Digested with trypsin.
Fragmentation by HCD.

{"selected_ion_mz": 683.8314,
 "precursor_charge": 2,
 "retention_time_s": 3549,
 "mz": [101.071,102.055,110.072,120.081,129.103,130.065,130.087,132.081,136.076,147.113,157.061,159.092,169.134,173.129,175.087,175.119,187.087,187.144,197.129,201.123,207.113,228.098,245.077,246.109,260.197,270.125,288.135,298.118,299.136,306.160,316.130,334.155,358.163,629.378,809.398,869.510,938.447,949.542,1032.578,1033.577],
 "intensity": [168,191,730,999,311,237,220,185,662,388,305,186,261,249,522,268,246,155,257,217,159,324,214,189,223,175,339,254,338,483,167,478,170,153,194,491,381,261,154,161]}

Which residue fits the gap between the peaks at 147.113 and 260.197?
Taking the difference yields 113.084, in agreement with leucine or isoleucine (L/I), residue mass 113.084.

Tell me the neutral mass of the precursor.
1365.648 Da; that is (m/z − 1.00728) times 2.

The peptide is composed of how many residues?
The peptide is 11 residues long.

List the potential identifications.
{"EWIEDYEAALK": "confident, 99%"}

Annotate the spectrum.
102.055 a1, 129.103 y1-H2O, 130.087 y1-NH3, 136.076 immonium Y, 147.113 y1, 159.092 immonium W, 260.197 y2, 288.135 a2, 298.118 b2-H2O, 316.130 b2, 358.163 internal IED, 809.398 y7, 938.447 y8

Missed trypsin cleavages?
Missed sites: 0.

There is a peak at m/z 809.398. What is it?
The peak at m/z 809.398 is assigned to y7, which represents the last 7 residues (DYEAALK), charge 1+.